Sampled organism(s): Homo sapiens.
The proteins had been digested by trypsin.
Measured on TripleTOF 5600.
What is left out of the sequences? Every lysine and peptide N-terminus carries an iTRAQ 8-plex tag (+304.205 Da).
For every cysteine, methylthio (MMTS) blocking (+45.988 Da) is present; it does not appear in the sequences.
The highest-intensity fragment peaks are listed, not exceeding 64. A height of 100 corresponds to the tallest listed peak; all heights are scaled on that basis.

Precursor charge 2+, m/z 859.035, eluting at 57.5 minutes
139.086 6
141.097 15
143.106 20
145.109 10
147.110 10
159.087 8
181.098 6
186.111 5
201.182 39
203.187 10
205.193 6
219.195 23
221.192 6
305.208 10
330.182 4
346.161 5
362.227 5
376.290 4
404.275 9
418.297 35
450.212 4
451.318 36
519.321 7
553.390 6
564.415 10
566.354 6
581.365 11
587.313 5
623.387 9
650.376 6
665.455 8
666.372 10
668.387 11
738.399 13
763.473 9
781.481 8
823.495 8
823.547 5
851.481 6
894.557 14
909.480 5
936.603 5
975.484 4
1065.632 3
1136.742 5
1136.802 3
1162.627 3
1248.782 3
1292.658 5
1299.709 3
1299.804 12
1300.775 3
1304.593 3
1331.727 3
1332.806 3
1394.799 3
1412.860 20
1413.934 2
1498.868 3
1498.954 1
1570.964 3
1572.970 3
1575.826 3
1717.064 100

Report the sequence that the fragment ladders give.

The neutral mass of the precursor (m/z 859.035, 2+) is 1716.055 Da.

We read the y series from the C-terminus, starting from water plus a proton (19.018):
y1 451.318: +432.300 = K(+304.21)
y3 665.455: +214.137 = possibly L/I + T (order not shown)
y(n) 936.603: +271.148 = possibly D + R (order not shown)
MH+ minus the last y ion: 780.46 = residues not identified by this step

b series from the N-terminal end, starting value H+ (1.007):
b1 418.297: +417.290 = L/I with the terminal +304.21
b2 581.365: +163.068 = Y
b3 668.387: +87.022 = S
b4 781.481: +113.094 = L/I
b5 894.557: +113.076 = L/I

Joining the ladders at b 894.557 and y 665.455: 158.06 = possibly A + S, or G + T (order not shown)

Putting the steps together: LYSLL<gap 158.06><gap 214.137>K. This is not a full sequence. I and L are not distinguished.

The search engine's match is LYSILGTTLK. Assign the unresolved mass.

158.06: GT, 158.069 by calculation
214.137: TL, 214.132 by calculation
Calculated mass 1716.065 Da; observed 1716.055 Da.

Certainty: 99%
Annotated peaks: 451.32 y1+; 665.46 y3+; 936.60 y6+; 1136.74 y8+; 1299.80 y9+; 418.30 b1+; 581.37 b2+; 668.39 b3+; 781.48 b4+; 894.56 b5+; 650.38 b3-H2O+; 763.47 b4-H2O+